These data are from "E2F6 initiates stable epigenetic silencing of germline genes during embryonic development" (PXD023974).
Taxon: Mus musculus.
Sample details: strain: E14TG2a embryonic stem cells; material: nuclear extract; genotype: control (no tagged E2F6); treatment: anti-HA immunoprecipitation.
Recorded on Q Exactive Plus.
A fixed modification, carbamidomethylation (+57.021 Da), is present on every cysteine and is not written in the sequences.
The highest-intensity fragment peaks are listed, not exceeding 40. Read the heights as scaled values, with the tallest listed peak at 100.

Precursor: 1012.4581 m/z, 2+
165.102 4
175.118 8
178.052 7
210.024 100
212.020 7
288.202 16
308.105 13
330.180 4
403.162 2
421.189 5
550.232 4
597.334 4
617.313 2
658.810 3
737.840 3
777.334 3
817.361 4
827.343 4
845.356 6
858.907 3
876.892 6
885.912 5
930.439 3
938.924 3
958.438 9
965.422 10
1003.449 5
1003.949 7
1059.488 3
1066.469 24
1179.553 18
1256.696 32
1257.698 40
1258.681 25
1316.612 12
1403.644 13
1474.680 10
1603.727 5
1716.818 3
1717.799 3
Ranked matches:
1. FCLEASHLTSTCQWQR | 99%
Modified residues: only the fixed ones
Formula: C86H130N26O27S2
Explained intensity: 42%
Cleavages seen: 11 of 15
Protein match: A-kinase anchor protein 17B (Akap17b, A2A3V1)
Protein's organism: Mus musculus
Residues the ladder does not order: S10-C12, Q13-Q15
Interpreted peaks:
1066.47 → y8+
1179.55 → y9+
308.11 → b2+
1403.64 → y11+
1316.61 → y10+
965.42 → y7+
1474.68 → y12+
958.44 → b8+
175.12 → y1+
1003.95 → precursor-NH3++
845.36 → b7+
1603.73 → y13+
1003.45 → precursor-H2O++
421.19 → b3+
827.34 → b7-H2O+
550.23 → b4+
817.36 → a7+
1716.82 → y14+
1059.49 → b9+
858.91 → y14++
930.44 → a8+
658.81 → y10++
1717.80 → y14+ isotope
938.92 → y15++
737.84 → y12++
403.16 → internal CLE
617.31 → y4+